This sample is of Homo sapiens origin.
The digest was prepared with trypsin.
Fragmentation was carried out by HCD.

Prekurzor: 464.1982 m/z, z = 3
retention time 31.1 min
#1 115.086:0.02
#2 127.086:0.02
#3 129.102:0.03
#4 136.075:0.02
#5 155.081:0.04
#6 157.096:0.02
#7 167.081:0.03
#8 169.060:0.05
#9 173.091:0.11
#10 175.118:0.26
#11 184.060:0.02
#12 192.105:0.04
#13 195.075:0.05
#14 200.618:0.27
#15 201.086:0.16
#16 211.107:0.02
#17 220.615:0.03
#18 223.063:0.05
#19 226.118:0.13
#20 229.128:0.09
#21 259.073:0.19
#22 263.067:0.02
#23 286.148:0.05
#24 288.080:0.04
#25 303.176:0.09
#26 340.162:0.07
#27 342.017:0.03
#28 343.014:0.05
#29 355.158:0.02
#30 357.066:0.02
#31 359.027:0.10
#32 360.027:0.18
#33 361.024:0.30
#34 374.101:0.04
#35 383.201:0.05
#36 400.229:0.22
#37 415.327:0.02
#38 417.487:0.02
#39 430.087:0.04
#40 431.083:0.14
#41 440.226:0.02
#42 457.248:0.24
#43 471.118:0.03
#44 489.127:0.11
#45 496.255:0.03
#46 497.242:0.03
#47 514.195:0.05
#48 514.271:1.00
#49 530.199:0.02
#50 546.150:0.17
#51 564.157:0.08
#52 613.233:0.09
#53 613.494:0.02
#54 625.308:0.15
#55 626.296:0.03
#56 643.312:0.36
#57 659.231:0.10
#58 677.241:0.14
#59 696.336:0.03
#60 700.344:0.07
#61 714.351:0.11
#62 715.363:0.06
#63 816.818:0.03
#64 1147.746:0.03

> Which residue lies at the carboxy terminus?
Arginine, written R.

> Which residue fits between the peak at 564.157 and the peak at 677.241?
The gap comes to 113.084. The residue that fits is leucine or isoleucine (L/I), residue mass 113.084.

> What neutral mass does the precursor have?
1389.573 Da, from (m/z − 1.00728) × 3.

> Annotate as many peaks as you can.
514.271 -> y5, 643.312 -> y6, 200.618 -> y3(2+), 175.118 -> y1, 457.248 -> y4, 400.229 -> y3, 259.073 -> b2-H2O, 546.150 -> b5-H2O, 201.086 -> internal AE, 625.308 -> y6-H2O, 677.241 -> b6, 226.118 -> internal PQ, 173.091 -> internal AE-CO, 714.351 -> y7, 489.127 -> b4-H2O, 659.231 -> b6-H2O, 303.176 -> y2, 229.128 -> y4(2+), 564.157 -> b5, 340.162 -> internal GGPQ, 286.148 -> y2-NH3, 383.201 -> y3-NH3, 288.080 -> internal DDG, 192.105 -> y3-NH3(2+), 155.081 -> internal GP, 374.101 -> b3-H2O, 220.615 -> y4-NH3(2+), 497.242 -> y5-NH3, 696.336 -> y7-H2O, 440.226 -> y4-NH3, 127.086 -> internal GP-CO, 263.067 -> internal M[+15.9949]D

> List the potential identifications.
EM[+15.9949]DDGLAEGGPQR, very strong